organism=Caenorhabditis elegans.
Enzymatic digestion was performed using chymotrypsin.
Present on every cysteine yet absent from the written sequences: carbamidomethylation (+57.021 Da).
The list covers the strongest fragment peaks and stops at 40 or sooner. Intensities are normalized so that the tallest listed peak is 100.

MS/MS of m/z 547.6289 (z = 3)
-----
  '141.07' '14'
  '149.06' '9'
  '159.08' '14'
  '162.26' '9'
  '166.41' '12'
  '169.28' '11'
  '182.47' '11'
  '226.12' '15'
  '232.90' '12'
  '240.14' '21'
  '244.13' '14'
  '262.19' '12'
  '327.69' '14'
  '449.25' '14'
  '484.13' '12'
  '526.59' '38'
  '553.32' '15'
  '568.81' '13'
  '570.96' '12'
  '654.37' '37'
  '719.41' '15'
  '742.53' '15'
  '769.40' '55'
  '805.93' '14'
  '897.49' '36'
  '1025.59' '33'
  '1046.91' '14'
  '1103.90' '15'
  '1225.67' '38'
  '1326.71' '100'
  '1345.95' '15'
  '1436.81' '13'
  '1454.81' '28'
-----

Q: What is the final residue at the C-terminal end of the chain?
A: Glutamine (Q)

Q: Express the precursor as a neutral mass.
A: Take the m/z, subtract 1.00728, multiply what remains by 3, and you get 1639.865 Da.

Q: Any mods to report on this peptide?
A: No modifications to list.

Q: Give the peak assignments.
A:
y4 553.32
y5 +T 654.37
y5^2+ 327.69
y6 +D 769.40
y7 +K 897.49
y7^2+ 449.25
y8 +K 1025.59
y10 +AE 1225.67
y11 +T 1326.71
y12 +K 1454.81
b5^2+ 244.13
y9-H2O^2+ 568.81
y12-H2O 1436.81
a2 159.08

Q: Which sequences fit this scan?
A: {"ADKTAEKKDTHRIQ": "99%"}